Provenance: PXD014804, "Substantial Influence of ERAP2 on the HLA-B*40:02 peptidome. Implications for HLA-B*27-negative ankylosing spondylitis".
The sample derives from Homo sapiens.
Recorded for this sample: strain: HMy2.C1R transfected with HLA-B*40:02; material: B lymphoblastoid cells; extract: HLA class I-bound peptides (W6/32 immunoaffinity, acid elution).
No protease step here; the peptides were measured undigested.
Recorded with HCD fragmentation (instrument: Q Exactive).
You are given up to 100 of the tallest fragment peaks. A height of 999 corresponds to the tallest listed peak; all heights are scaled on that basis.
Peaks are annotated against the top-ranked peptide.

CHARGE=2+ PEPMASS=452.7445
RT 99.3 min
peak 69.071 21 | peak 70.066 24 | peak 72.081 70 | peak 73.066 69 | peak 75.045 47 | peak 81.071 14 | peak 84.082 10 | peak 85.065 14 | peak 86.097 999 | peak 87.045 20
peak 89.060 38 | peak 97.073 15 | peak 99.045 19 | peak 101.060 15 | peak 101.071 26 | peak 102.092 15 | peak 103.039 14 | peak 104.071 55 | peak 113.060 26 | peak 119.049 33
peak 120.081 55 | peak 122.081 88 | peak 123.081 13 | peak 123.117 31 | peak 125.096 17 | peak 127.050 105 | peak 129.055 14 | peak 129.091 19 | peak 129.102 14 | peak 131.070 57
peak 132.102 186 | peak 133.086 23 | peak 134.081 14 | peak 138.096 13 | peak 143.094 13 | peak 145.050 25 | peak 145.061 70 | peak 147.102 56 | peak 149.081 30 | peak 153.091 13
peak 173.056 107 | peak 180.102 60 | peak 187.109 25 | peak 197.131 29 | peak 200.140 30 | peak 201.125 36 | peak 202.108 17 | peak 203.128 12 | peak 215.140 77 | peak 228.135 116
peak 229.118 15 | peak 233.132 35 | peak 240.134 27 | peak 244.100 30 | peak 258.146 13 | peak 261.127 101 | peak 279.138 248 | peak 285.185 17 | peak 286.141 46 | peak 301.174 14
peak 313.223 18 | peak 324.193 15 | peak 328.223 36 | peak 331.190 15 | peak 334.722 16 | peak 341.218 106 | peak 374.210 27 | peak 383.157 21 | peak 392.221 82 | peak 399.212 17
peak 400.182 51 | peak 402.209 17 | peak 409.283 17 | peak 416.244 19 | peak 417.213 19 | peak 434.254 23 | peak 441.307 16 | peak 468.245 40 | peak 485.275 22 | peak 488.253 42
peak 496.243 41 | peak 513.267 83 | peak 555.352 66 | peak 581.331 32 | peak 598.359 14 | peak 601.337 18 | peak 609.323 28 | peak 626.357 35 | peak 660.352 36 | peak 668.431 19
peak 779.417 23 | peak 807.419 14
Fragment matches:
mz,ion
132.10,y1 +L
279.14,y2 +M(ox)
392.22,y3 +L
173.06,b2 +GD
286.14,b3 +I
400.18,b4 +N
513.27,b5 +L
626.36,b6 +L
215.14,y2-CH4SO
261.13,y2-H2O
328.22,y3-CH4SO
374.21,y3-H2O
441.31,y4-CH4SO
555.35,y5-CH4SO
668.43,y6-CH4SO
383.16,b4-NH3
496.24,b5-NH3
609.32,b6-NH3
145.06,a2
258.15,a3
485.28,a5
598.36,a6
200.14,internal IN-CO
201.13,internal DI-CO
228.14,internal IN
229.12,internal DI
341.22,internal INL
488.25,internal NLLM(ox)
86.10,imm L/I
Peptide call: GDINLLM(ox)L - 0.99
PTMs: oxidation on M7; Formula: C39H69N9O13S; Intensity explained: 61%; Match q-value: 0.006; Protein: DNA replication licensing factor MCM5 (MCM5, P33992); Location: 373-380; Precursor neutral mass: 903.474 Da